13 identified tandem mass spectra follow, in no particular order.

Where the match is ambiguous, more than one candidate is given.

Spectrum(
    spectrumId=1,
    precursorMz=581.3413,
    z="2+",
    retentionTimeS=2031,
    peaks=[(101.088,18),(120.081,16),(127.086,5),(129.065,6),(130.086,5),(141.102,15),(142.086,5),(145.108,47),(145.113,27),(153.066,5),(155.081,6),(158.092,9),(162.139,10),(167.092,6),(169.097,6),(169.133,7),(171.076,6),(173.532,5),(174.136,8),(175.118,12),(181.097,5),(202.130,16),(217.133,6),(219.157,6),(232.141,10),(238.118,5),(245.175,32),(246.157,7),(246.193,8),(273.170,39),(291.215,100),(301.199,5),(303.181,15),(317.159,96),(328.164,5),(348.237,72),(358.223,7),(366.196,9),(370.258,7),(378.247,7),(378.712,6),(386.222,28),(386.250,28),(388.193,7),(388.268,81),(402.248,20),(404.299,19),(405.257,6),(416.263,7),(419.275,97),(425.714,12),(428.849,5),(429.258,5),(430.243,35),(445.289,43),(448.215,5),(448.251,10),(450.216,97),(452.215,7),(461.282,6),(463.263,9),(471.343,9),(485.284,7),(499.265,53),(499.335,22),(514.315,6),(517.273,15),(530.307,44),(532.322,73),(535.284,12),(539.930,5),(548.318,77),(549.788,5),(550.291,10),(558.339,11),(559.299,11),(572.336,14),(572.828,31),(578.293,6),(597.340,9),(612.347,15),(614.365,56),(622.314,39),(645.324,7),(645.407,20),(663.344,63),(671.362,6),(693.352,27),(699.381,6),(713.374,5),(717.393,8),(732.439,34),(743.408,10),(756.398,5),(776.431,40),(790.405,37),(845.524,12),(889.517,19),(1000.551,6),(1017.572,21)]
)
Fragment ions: 291.215 y1 +K(+144.10); 388.268 y2 +P; 445.289 y3 +G; 532.322 y4 +S; 645.407 y5 +I; 732.439 y6 +S; 845.524 y7 +I; 202.130 b1 +(+144.10)-G; 317.159 b2 +D; 430.243 b3 +I; 517.273 b4 +S; 717.393 b6 +IS; 370.258 y2-H2O; 514.315 y4-H2O; 499.265 b4-H2O; 612.347 b5-H2O; 699.381 b6-H2O; 756.398 b7-H2O; 174.136 a1; 402.248 a3; 572.336 precursor-H2O²⁺; 572.828 precursor-NH3²⁺
Rank 1: (+144.10)-GDISISGPK(+144.10)
Probability: 0.99
Calculated monoisotopic mass: 1160.6645 Da
Organism: Homo sapiens
Residues the ladder does not order: none

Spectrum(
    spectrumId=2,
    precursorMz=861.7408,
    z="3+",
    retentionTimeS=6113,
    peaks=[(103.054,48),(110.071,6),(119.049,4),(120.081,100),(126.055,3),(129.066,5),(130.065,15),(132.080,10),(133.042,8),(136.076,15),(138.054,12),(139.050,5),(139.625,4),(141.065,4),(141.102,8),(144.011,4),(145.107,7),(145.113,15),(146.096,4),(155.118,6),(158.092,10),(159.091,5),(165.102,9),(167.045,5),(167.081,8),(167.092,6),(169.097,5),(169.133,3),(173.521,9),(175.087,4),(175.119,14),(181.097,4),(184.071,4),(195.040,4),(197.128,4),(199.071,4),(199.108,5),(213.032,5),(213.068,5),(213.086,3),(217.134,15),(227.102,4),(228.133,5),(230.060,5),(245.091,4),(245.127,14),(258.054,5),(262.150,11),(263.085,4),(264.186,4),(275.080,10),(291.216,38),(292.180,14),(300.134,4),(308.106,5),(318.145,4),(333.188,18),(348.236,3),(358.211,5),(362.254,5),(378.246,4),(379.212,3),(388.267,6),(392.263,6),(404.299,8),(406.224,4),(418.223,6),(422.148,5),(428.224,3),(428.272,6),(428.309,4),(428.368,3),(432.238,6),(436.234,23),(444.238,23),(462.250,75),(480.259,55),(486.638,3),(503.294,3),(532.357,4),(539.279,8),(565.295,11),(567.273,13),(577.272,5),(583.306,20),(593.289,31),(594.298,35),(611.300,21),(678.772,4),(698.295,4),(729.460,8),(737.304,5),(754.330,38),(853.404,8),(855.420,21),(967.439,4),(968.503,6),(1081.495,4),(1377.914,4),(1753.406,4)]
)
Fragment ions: 175.119 y1 +R; 262.150 y2 +S; 333.188 y3 +A; 594.298 y5 +NF; 754.330 y6 +C(+57.02); 853.404 y7 +V; 967.439 y8 +N; 1081.495 y9 +N; 292.180 b1 +(+144.10)-F; 379.212 b2 +S; 480.259 b3 +T; 611.300 b4 +M; 855.420 b6 +PF; 968.503 b7 +L; 158.092 y1-NH3; 245.127 y2-NH3; 577.272 y5-NH3; 737.304 y6-NH3; 462.250 b3-H2O; 593.289 b4-H2O; 264.186 a1; 583.306 a4; 228.133 internal NI; 275.080 internal C(+57.02)N; 308.106 internal FC(+57.02); 358.211 internal PFL; 422.148 internal FC(+57.02)N; 120.081 Imm-F; 133.042 Imm-C(cam)
Rank 1: (+144.10)-FSTMPFLFC(+57.02)NINNVC(+57.02)NFASR
Probability: 0.95
Calculated monoisotopic mass: 2582.1990 Da
Organism: Homo sapiens
Residues the ladder does not order: P5-F6, F8-I11, N16-F17

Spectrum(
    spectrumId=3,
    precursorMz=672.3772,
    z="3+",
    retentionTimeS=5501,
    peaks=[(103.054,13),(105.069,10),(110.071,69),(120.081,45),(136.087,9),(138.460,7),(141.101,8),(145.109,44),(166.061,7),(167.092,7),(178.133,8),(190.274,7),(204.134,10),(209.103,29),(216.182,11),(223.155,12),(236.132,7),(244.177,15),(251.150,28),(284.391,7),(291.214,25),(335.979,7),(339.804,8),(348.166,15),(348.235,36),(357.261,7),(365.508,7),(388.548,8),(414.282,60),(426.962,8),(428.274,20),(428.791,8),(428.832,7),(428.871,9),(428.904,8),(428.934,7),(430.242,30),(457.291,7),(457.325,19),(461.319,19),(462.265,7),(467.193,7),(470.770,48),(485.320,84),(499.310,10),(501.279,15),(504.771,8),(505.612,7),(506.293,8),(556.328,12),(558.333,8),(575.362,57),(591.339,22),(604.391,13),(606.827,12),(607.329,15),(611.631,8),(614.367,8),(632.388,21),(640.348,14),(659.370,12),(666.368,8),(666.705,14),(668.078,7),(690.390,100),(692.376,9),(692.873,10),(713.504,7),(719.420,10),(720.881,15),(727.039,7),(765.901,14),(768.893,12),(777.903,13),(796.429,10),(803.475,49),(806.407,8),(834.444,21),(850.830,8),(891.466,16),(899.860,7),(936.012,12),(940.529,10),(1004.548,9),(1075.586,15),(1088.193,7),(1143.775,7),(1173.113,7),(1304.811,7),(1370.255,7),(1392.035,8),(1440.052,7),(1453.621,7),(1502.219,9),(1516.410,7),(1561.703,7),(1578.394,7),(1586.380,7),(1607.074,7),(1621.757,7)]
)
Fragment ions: 291.214 y1 +K(+144.10); 348.235 y2 +G; 461.319 y3 +I; 575.362 y4 +N; 632.388 y5 +G; 719.420 y6 +S; 244.177 b1 +(+144.10)-V; 558.333 y4-NH3; 216.182 a1; 666.368 precursor-H2O³⁺; 666.705 precursor-NH3³⁺; 120.081 Imm-F; 145.109 tag ion
Rank 1: (+144.10)-VFINLLDSYSSGNIGK(+144.10)
Probability: 0.90
Calculated monoisotopic mass: 2014.0979 Da
Organism: Homo sapiens
Residues the ladder does not order: F2-S10

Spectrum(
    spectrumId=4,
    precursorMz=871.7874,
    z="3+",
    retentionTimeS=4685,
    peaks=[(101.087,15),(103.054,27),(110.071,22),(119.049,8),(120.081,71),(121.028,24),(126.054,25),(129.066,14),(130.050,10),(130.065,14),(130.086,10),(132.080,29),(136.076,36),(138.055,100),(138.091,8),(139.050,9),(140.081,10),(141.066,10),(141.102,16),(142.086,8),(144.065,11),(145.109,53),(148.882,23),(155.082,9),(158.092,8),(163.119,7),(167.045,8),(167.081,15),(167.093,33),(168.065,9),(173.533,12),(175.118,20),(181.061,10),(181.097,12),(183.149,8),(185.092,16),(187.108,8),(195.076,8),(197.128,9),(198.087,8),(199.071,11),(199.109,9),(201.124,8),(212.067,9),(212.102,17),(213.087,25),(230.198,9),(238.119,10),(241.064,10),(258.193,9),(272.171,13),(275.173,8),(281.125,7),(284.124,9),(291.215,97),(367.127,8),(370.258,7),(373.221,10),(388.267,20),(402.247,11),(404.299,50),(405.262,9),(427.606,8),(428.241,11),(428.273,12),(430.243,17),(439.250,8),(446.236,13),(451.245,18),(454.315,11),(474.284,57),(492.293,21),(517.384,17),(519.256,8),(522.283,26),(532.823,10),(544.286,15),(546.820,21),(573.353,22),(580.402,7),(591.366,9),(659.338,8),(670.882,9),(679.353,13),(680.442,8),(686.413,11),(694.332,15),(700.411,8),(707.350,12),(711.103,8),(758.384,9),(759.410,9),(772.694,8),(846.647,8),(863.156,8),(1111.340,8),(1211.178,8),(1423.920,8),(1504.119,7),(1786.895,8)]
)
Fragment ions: 175.118 y1 +R; 258.193 b1 +(+144.10)-L; 373.221 b2 +D; 430.243 b3 +G; 544.286 b4 +N; 707.350 b5 +Y; 546.820 b7²⁺ +LK(+144.10); 700.411 b10²⁺ +PPI; 158.092 y1-NH3; 230.198 a1; 402.247 a3; 679.353 a5; 120.081 Imm-F; 136.076 Imm-Y; 145.109 tag ion
Rank 1: (+144.10)-LDGNYLK(+144.10)PPIPLDLM(+15.99)M(+15.99)C(+57.02)FR
Probability: 0.90
Calculated monoisotopic mass: 2612.3408 Da
Organism: Homo sapiens
Residues the ladder does not order: L6-K7, P8-I10, P11-F18

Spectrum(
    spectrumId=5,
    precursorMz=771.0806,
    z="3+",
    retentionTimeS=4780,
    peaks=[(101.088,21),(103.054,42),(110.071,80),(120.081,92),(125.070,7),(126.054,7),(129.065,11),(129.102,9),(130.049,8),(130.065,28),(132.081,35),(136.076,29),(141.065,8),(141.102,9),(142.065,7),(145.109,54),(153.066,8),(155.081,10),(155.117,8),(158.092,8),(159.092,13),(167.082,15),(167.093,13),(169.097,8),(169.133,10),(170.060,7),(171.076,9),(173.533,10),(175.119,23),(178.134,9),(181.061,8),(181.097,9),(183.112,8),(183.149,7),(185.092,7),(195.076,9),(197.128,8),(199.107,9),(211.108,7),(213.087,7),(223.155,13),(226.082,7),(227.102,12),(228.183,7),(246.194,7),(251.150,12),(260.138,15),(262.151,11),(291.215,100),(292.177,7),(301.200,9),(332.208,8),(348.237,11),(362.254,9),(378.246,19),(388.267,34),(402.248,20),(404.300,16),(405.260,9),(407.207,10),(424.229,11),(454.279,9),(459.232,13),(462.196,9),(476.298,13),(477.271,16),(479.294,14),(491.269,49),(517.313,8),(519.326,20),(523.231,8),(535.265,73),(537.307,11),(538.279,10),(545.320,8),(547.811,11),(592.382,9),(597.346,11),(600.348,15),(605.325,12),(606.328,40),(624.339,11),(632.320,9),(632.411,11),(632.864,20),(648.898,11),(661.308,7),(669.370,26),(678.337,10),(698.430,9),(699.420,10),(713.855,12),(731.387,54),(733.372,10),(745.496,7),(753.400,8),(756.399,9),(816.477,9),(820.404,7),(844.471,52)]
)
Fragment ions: 175.119 y1 +R; 523.231 y5; 733.372 y7 +PL; 820.404 y8 +S; 260.138 b1 +(+144.10)-D; 407.207 b2 +F; 535.265 b3 +Q; 632.320 b4 +P; 731.387 b5 +V; 844.471 b6 +L; 491.269 b7²⁺ +H; 547.811 b8²⁺ +L; 597.346 b9²⁺ +V; 632.864 b10²⁺ +A; 158.092 y1-NH3; 153.066 y2-NH3²⁺; 459.232 y5-CH4SO; 669.370 y7-CH4SO; 756.399 y8-CH4SO; 816.477 a6; 110.071 Imm-H; 120.081 Imm-F; 145.109 tag ion
Rank 1: (+144.10)-DFQPVLHLVALNSPLSGGM(+15.99)R
Probability: 0.99
Calculated monoisotopic mass: 2310.2276 Da
Organism: Homo sapiens
Residues the ladder does not order: L11-N12, P14-L15, S16-M19

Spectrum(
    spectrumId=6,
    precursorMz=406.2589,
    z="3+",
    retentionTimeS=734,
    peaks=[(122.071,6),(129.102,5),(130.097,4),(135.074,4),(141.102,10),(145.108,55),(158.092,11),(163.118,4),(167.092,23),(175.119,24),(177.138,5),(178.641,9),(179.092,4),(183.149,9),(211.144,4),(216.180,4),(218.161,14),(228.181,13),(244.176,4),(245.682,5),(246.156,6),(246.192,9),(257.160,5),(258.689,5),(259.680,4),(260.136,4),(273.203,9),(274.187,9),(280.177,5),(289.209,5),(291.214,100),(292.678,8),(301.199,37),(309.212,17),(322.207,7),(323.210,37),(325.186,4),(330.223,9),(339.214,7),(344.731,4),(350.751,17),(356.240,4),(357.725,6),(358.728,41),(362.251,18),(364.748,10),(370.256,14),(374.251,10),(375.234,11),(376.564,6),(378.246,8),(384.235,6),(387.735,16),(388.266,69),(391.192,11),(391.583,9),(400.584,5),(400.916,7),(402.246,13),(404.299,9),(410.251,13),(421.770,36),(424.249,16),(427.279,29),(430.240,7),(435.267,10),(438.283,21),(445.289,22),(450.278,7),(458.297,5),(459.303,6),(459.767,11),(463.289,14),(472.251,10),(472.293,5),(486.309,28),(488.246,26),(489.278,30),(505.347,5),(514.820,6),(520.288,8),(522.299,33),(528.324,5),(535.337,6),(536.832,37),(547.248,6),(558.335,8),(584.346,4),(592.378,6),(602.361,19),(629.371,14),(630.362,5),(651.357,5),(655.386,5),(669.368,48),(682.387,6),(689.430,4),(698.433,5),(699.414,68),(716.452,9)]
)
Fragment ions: 175.119 y1 +R; 274.187 y2 +V; 375.234 y3 +T; 489.278 y4 +N; 602.361 y5 +L; 699.414 y6 +P; 486.309 y7²⁺ +K(+144.10); 246.156 b1 +(+144.10)-T; 259.680 b2²⁺ +K(+144.10); 364.748 b4²⁺ +PL; 421.770 b5²⁺ +N; 472.293 b6²⁺ +T; 158.092 y1-NH3; 257.160 y2-NH3; 472.251 y4-NH3; 584.346 y5-H2O; 292.678 y5-H2O²⁺; 682.387 y6-NH3; 463.289 b6-H2O²⁺; 218.161 a1; 400.584 precursor-NH3³⁺; 325.186 internal PLN; 145.108 tag ion; 400.916 precursor-NH3³⁺ M+1
Rank 1: (+144.10)-TK(+144.10)PLNTVR
Probability: 0.99
Calculated monoisotopic mass: 1215.7543 Da
Organism: Homo sapiens
Residues the ladder does not order: none

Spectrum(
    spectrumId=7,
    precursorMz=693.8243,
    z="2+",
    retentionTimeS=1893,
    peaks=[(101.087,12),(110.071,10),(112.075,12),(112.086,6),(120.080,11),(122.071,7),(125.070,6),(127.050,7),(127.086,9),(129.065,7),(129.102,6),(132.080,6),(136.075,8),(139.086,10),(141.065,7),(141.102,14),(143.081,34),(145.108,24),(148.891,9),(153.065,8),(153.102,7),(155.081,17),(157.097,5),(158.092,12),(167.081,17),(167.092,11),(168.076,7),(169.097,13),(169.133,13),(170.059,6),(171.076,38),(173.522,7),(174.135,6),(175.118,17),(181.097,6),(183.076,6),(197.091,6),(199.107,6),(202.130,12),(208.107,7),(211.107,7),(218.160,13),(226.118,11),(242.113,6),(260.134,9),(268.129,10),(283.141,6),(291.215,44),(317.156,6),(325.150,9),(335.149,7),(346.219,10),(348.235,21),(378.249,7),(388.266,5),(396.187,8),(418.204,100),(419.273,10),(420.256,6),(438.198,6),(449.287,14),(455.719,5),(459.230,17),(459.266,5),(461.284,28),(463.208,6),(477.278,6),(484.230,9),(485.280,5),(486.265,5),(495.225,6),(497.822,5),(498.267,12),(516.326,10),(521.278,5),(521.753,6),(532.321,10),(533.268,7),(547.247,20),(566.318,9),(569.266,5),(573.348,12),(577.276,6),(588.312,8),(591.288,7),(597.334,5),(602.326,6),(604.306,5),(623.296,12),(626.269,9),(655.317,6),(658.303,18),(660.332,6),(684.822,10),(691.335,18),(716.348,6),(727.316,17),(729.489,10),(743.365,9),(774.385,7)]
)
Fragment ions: 175.118 y1 +R; 335.149 y2 +C(+57.02); 463.208 y3 +Q; 626.269 y4 +Y; 727.316 y5 +T; 418.204 b3 +(+144.10)-TGD; 547.247 b4 +E; 660.332 b5 +I; 158.092 y1-NH3; 743.365 b6-H2O; 218.160 a1; 684.822 precursor-H2O²⁺; 112.086 Imm-R-NH3; 136.075 Imm-Y; 145.108 tag ion
Rank 1: (+144.10)-TGDEITYQC(+57.02)R
Probability: 0.99
Calculated monoisotopic mass: 1385.6367 Da
Organism: Homo sapiens
Residues the ladder does not order: T1-D3

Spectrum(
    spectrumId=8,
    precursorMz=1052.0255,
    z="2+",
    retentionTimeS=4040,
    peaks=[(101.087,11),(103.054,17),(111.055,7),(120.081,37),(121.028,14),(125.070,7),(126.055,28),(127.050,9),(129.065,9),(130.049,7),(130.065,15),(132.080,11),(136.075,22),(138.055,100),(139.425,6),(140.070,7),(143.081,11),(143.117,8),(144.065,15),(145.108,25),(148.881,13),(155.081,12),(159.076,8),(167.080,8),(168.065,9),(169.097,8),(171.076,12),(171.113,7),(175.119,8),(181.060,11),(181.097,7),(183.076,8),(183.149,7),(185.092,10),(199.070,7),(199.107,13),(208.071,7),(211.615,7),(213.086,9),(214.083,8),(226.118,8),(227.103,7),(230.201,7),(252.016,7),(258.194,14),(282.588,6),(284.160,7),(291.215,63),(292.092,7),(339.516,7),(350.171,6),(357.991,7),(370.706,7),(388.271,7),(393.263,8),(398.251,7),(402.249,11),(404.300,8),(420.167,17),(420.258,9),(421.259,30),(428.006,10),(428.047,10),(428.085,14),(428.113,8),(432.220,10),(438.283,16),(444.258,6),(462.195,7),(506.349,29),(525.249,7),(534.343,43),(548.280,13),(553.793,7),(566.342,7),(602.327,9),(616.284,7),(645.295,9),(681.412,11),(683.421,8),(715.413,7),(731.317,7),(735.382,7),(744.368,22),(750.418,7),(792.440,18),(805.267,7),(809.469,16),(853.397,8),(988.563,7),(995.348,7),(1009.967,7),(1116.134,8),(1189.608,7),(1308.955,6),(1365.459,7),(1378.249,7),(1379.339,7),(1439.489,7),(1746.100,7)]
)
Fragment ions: 175.119 y1 +R; 853.397 y7; 258.194 b1 +(+144.10)-L; 421.259 b2 +Y; 534.343 b3 +I; 681.412 b4 +F; 809.469 b5 +Q; 792.440 b5-NH3; 230.201 a1; 393.263 a2; 506.349 a3; 120.081 Imm-F; 136.075 Imm-Y; 145.108 tag ion
Rank 1: (+144.10)-LYIFQASPADAGQYVC(+57.02)R
Probability: 0.90
Calculated monoisotopic mass: 2102.0377 Da
Organism: Homo sapiens
Residues the ladder does not order: A6-D10, A11-C16

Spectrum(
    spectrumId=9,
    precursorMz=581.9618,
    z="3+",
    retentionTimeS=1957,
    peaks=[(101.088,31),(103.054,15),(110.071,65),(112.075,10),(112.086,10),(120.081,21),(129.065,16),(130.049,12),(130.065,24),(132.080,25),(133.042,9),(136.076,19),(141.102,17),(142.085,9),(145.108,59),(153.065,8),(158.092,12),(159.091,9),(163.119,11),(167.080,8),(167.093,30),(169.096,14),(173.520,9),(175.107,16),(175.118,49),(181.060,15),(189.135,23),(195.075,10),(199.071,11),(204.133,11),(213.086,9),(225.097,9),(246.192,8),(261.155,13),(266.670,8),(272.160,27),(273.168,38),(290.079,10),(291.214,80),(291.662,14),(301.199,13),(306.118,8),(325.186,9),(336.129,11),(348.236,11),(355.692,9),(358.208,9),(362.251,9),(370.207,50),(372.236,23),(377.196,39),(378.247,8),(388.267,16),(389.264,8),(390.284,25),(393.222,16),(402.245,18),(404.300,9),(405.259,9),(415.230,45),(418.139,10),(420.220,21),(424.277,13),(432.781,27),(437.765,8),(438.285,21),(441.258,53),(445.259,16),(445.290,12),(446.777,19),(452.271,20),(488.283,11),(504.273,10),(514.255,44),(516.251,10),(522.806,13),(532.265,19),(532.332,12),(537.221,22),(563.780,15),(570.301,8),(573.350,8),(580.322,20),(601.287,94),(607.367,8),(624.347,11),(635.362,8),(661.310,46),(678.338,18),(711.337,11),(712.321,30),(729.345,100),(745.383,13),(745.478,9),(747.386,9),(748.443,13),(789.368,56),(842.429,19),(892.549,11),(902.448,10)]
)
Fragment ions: 175.118 y1 +R; 377.196 y3 +MA; 514.255 y4 +H; 601.287 y5 +S; 729.345 y6 +Q; 842.429 y7 +I; 273.168 b1 +(+144.10)-Q; 372.236 b2 +V; 532.265 b3 +C(+57.02); 661.310 b4 +E; 789.368 b5 +Q; 902.448 b6 +L; 158.092 y1-NH3; 711.337 y6-H2O; 712.321 y6-NH3; 504.273 a3; 418.139 internal C(+57.02)EQ; 110.071 Imm-H; 112.086 Imm-R-NH3; 133.042 Imm-C(cam); 145.108 tag ion
Rank 1: (+144.10)-QVC(+57.02)EQLIQSHMAR
Probability: 0.99
Calculated monoisotopic mass: 1742.8678 Da
Organism: Homo sapiens
Residues the ladder does not order: M11-A12

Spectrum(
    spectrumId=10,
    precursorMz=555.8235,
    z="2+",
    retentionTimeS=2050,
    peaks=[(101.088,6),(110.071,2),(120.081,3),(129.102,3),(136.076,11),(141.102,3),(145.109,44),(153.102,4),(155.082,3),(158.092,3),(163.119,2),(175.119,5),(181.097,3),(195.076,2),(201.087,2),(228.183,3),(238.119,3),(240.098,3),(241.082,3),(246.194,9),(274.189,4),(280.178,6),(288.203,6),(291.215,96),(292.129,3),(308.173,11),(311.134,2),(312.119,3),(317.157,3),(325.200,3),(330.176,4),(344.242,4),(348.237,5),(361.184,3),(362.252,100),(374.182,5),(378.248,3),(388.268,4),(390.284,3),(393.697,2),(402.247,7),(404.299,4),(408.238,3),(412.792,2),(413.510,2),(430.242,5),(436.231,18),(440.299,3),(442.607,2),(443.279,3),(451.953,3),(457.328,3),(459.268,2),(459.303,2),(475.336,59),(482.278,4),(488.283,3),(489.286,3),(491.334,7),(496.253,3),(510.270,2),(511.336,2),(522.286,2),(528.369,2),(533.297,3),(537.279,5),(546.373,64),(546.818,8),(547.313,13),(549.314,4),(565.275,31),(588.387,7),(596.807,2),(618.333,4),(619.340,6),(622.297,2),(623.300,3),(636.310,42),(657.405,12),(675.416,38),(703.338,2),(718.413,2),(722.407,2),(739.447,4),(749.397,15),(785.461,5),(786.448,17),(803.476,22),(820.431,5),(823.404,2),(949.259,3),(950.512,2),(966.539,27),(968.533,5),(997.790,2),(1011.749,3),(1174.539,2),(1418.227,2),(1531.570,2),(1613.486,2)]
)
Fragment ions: 291.215 y1 +K(+144.10); 362.252 y2 +A; 475.336 y3 +L; 546.373 y4 +A; 675.416 y5 +E; 803.476 y6 +Q; 308.173 b1 +(+144.10)-Y; 436.231 b2 +Q; 565.275 b3 +E; 636.310 b4 +A; 749.397 b5 +L; 820.431 b6 +A; 274.189 y1-NH3; 344.242 y2-H2O; 457.328 y3-H2O; 657.405 y5-H2O; 785.461 y6-H2O; 786.448 y6-NH3; 280.178 a1; 408.238 a2; 537.279 a3; 546.818 precursor-H2O²⁺; 547.313 precursor-NH3²⁺; 201.087 internal EA; 136.076 Imm-Y; 145.109 tag ion
Rank 1: (+144.10)-YQEALAK(+144.10)
Probability: 0.99
Calculated monoisotopic mass: 1109.6324 Da
Organism: Homo sapiens
Residues the ladder does not order: none

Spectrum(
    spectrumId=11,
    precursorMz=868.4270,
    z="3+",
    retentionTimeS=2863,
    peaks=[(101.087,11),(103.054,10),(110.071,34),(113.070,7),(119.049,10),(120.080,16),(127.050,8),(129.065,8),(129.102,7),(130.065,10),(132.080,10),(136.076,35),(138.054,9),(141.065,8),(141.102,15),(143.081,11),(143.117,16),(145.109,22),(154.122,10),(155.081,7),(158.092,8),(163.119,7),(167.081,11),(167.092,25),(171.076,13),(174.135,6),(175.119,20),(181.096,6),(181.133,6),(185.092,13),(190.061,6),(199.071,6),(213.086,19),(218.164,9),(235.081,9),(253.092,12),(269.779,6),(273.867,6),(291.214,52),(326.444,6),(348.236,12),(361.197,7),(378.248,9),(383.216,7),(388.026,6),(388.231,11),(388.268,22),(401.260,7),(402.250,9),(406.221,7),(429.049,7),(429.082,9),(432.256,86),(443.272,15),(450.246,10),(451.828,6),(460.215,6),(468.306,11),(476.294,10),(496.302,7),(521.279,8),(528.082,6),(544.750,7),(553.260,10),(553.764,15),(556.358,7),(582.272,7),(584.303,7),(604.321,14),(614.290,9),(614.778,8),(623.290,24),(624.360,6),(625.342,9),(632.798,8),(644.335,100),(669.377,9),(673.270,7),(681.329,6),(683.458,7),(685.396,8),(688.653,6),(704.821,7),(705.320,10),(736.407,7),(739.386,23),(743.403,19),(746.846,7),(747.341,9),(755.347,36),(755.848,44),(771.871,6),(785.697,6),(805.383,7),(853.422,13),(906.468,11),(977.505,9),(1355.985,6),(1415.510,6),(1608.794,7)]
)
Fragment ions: 175.119 y1 +R; 432.256 y4 +VTG; 644.335 y6 +PD; 743.403 y7 +V; 906.468 y8 +Y; 977.505 y9 +A; 383.216 b2 +(+144.10)-TH; 496.302 b3 +I; 624.360 b4 +Q; 739.386 b5 +D; 853.422 b6 +N; 553.260 b8²⁺ +HD; 158.092 y1-NH3; 544.750 b8-NH3²⁺; 623.290 b10-H2O²⁺; 704.821 b11-H2O²⁺; 705.320 b11-NH3²⁺; 755.347 b12-H2O²⁺; 218.164 a1; 468.306 a3; 185.092 internal PD-CO; 213.086 internal PD; 253.092 internal HD; 110.071 Imm-H; 136.076 Imm-Y; 145.109 tag ion; 755.848 b12-H2O²⁺ M+1
Rank 1: (+144.10)-THIQDNHDGTYTVAYVPDVTGR
Probability: 0.99
Calculated monoisotopic mass: 2602.2534 Da
Organism: Homo sapiens
Residues the ladder does not order: T1-H2, H7-D8, G9-V13, P17-D18, V19-G21

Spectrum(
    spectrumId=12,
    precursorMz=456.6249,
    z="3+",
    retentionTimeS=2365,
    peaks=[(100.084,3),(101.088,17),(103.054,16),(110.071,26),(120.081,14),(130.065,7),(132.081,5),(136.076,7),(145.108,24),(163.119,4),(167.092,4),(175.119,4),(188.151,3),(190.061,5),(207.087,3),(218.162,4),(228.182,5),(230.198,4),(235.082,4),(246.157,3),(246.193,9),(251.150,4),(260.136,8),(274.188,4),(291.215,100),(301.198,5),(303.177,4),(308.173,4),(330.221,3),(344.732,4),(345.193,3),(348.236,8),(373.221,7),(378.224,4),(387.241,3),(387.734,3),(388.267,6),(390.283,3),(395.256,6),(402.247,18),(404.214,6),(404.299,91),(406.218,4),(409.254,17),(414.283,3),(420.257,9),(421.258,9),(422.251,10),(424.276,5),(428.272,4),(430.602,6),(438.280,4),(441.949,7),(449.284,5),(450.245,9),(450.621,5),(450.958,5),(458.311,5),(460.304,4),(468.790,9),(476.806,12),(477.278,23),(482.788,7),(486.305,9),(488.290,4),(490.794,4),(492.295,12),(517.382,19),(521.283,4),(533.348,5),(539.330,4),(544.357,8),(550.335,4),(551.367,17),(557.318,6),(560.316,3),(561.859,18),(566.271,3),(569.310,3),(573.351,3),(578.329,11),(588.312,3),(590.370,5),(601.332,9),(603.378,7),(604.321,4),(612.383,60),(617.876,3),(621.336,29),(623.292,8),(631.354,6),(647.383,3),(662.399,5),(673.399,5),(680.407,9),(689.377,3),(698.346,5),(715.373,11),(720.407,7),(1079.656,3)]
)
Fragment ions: 291.215 y1 +K(+144.10); 404.299 y2 +L; 551.367 y3 +F; 680.407 y4 +E; 476.806 y5²⁺ +K(+144.10); 533.348 y6²⁺ +L; 561.859 y7²⁺ +G; 246.157 b1 +(+144.10)-T; 303.177 b2 +G; 344.732 b4²⁺ +LK(+144.10); 409.254 b5²⁺ +E; 482.788 b6²⁺ +F; 539.330 b7²⁺ +L; 274.188 y1-NH3; 662.399 y4-H2O; 218.162 a1; 388.267 a3; 450.621 precursor-H2O³⁺; 120.081 Imm-F; 145.108 tag ion; 450.958 precursor-H2O³⁺ M+1
Rank 1: (+144.10)-TGLK(+144.10)EFLK(+144.10)
Probability: 0.99
Calculated monoisotopic mass: 1366.8550 Da
Organism: Homo sapiens
Residues the ladder does not order: none

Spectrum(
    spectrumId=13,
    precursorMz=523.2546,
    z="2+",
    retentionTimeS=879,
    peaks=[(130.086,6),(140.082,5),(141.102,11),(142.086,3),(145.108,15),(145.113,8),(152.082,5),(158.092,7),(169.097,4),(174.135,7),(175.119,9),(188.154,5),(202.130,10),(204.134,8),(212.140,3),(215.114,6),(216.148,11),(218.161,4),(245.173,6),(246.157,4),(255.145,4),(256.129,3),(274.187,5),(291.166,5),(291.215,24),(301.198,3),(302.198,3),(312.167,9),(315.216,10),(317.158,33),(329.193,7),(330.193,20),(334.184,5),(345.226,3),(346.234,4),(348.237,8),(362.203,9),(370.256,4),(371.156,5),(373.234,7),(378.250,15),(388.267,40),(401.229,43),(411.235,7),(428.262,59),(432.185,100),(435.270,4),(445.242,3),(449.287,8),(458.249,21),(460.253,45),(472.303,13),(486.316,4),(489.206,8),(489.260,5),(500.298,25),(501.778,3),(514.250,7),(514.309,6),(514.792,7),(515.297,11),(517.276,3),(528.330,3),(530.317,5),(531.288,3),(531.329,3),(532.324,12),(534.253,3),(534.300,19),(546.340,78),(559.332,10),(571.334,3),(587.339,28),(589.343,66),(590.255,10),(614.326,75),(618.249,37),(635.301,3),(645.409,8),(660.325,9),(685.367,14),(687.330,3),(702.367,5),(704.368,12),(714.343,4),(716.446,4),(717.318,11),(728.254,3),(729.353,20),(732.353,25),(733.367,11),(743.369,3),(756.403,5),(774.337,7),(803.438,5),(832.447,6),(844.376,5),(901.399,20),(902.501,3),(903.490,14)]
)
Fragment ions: 175.119 y1 +R; 329.193 y3 +GP; 428.262 y4 +V; 614.326 y6 +GE; 729.353 y7 +D; 844.376 y8 +D; 202.130 b1 +(+144.10)-G; 317.158 b2 +D; 432.185 b3 +D; 489.206 b4 +G; 618.249 b5 +E; 717.318 b6 +V; 774.337 b7 +G; 158.092 y1-NH3; 255.145 y2-NH3; 312.167 y3-NH3; 411.235 y4-NH3; 174.135 a1; 590.255 a5; 514.250 precursor-H2O²⁺; 145.108 tag ion
Rank 1: (+144.10)-GDDGEVGPR
Probability: 0.99
Calculated monoisotopic mass: 1044.4958 Da
Organism: Homo sapiens
Residues the ladder does not order: none

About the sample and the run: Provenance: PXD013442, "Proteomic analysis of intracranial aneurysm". The sample was taken from Homo sapiens. The protein sample was treated with trypsin for digestion. Instrument: LTQ Orbitrap; fragmentation: HCD.